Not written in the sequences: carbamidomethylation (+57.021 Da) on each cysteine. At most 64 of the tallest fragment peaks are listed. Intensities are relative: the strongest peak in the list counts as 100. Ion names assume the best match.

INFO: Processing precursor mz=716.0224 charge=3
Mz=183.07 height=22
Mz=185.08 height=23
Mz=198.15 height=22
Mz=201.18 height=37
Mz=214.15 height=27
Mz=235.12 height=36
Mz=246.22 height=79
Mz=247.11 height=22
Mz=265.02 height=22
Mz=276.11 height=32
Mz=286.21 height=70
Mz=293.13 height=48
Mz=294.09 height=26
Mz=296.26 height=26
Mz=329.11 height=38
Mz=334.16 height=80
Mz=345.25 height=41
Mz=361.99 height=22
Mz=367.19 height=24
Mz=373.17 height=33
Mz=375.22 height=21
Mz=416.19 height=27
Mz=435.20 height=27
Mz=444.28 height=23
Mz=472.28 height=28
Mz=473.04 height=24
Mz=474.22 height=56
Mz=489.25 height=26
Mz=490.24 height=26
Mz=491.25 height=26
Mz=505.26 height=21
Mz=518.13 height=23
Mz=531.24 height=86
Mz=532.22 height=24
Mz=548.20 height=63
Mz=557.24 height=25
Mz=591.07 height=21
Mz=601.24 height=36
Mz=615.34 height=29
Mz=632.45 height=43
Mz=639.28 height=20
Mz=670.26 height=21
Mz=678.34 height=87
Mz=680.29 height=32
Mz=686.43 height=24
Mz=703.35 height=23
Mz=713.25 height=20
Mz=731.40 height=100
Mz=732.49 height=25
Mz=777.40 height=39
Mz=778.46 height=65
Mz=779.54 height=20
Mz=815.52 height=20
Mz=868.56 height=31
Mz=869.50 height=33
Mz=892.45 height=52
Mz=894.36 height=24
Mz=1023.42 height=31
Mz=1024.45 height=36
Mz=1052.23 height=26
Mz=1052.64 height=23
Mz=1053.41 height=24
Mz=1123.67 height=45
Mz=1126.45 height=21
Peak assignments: 246.22 = y2 +VK; 345.25 = y3 +V; 474.22 = y4 +E; 531.24 = y5 +G; 678.34 = y6 +F; 777.40 = y7 +V; 892.45 = y8 +D; 1052.64 = y9 +C; 1123.67 = y10 +A; 632.45 = b5; 731.40 = b6 +V; 894.36 = b7 +Y; 1023.42 = b8 +E; 548.20 = b9++ +A; 615.34 = b5-NH3; 214.15 = a2; 703.35 = a6; 532.22 = y5 isotope; 732.49 = b6 isotope
Peptide: KIEFNVYEACDVFGEVVK
Match probability: 99%
Chemical formula: C98H148N22O30S | Monoisotopic mass: 2145.0452 Da | Matched intensity: 40% | Cleavages seen: 12 of 17 | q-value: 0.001

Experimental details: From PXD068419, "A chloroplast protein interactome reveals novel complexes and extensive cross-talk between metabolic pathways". The origin of the sample is Chlamydomonas reinhardtii. Sample conditions: material: cells; genotype: expressing Venus-3xFLAG-tagged chloroplast protein; treatment: anti-FLAG affinity purification; medium: TP medium, air bubbling, 150 umol photons m-2 s-1 light; extract: FLAG pull-down eluate, in-gel tryptic digest. Protease for the digest: trypsin. The mass spectrometer was Orbitrap Fusion Lumos. Low-resolution MS/MS; allow 0.5 m/z on fragment masses.